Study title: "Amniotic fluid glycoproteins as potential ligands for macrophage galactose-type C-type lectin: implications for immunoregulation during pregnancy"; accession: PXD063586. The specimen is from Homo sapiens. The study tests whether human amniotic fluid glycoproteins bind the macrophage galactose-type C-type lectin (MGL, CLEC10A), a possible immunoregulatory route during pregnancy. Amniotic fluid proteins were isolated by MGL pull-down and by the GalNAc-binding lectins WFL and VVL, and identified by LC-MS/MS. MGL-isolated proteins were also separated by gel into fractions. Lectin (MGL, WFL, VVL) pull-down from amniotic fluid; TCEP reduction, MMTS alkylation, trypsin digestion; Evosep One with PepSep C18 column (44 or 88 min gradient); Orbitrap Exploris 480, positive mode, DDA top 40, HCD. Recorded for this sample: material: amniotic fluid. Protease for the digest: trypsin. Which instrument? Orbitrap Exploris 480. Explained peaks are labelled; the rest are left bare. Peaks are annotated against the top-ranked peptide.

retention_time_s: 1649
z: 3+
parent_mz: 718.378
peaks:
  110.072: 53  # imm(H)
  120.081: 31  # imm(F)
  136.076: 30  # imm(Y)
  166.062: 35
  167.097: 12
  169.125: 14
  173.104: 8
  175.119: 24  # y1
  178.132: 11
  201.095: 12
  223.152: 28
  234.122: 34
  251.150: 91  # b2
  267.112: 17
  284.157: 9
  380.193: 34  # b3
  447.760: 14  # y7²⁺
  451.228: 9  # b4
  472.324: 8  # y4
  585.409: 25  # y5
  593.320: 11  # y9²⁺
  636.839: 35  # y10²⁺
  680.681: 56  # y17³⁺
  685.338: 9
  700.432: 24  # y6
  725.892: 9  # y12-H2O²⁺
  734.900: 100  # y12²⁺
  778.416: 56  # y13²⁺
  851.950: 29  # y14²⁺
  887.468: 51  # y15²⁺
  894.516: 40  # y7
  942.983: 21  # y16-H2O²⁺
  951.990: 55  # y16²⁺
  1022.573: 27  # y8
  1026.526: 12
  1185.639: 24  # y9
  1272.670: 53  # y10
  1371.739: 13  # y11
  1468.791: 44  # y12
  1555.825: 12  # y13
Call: LHEAFSPVSYQH[Carbamidomethyl]DLALLR (90%)
Chemical formula: C98H149N27O28; Monoisotopic mass: 2152.1065 Da; Explained intensity: 83%; Bonds covered: 15 of 17; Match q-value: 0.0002; From protein: Coagulation factor XII (F12, P00748); Location: 449-466; Order not fixed by the main ion series: A15-L17